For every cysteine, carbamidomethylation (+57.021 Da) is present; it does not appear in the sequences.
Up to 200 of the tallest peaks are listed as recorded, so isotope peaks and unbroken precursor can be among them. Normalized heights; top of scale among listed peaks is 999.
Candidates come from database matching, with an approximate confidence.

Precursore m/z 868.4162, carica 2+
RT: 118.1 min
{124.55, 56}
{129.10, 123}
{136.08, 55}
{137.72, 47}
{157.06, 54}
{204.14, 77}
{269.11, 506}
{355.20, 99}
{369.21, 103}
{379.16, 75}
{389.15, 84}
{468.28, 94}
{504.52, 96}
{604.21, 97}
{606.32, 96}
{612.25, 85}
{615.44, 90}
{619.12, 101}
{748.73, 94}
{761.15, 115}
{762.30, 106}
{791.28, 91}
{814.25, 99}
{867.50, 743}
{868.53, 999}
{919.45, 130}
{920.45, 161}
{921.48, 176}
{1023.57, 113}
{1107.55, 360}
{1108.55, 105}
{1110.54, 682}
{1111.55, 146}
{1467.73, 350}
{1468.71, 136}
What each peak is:
* 129.10 = y1-H2O
* 136.08 = Imm-Y
* 204.14 = y2
* 269.11 = b2
* 1023.57 = y9
* 1467.73 = y13
Top hit: MHSQNDSLEITYLGK - about even
Measured neutral mass: 1734.818 Da

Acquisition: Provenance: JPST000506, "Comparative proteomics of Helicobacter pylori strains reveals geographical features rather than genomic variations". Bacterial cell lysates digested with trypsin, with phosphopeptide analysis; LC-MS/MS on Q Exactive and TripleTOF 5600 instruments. Sample conditions: organism: Helicobacter pylori. Proteins were cut into peptides with trypsin.